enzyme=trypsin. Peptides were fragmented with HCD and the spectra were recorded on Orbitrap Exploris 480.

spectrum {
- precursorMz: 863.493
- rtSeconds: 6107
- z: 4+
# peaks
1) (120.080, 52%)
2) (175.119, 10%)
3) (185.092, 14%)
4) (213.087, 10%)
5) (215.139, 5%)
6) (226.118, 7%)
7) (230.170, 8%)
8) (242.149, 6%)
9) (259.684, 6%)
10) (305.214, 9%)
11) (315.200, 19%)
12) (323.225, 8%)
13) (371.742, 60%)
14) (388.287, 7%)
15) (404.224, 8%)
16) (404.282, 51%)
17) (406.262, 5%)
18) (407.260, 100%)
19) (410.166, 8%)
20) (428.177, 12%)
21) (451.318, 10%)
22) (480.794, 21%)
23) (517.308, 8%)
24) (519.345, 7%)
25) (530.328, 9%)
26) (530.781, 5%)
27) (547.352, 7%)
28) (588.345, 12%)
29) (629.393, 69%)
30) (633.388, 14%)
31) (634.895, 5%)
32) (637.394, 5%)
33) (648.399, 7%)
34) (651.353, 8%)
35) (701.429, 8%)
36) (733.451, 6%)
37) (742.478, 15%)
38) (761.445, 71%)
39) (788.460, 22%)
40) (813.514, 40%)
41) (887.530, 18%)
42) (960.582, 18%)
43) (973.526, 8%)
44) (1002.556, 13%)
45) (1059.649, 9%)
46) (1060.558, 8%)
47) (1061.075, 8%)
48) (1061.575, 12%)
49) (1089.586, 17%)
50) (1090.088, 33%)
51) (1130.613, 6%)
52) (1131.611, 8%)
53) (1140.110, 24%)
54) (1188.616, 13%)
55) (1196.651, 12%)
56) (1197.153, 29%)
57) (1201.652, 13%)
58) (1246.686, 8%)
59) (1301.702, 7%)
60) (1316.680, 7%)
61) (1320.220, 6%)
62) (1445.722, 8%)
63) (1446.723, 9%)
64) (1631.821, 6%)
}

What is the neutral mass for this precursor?
Evaluating 4 × (m/z − 1.00728) gives 3449.943 Da.

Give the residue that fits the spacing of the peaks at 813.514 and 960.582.
Spacing 147.068 -> phenylalanine (F), residue mass 147.068.

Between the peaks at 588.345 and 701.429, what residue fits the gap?
Here the gap is 113.084, a match for leucine or isoleucine (L/I) with its residue mass of 113.084.

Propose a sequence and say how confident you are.
(tmtpro)-VPQIAFVITGGK(tmtpro)SVEDAQDVSLALTQR
Reliability: very strong, 99%
Close rivals: -

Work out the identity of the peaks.
F immonium (120.080) | y1 (175.119) | int IT (215.139) | int PQ (226.118) | int QI (242.149) | cleaved tag (305.214) | y3 (404.224) | b1 (404.282) | y4 (517.308) | int GGK(tmtpro) (547.352) | y5 (588.345) | b3 (629.393) | int TGGK(tmtpro) (648.399) | y6 (701.429) | b4 (742.478) | y7 (788.460) | b5 (813.514) | y8 (887.530) | b6 (960.582) | y9 (1002.556) | b7 (1059.649) | y17++ (1061.075) | y17++ iso1 (1061.575) | y18++ (1089.586) | y18++ iso1 (1090.088) | y10 (1130.613) | y10 iso1 (1131.611) | y19++ (1140.110) | y20++ (1196.651) | y20++ iso1 (1197.153) | y11 (1201.652) | y12 (1316.680) | y13 (1445.722) | y13 iso1 (1446.723) | y15 (1631.821)

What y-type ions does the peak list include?
y1, y3, y4, y5, y6, y7, y8, y9, y10, y11, y12, y13, y15, y17, y18, y19 and y20.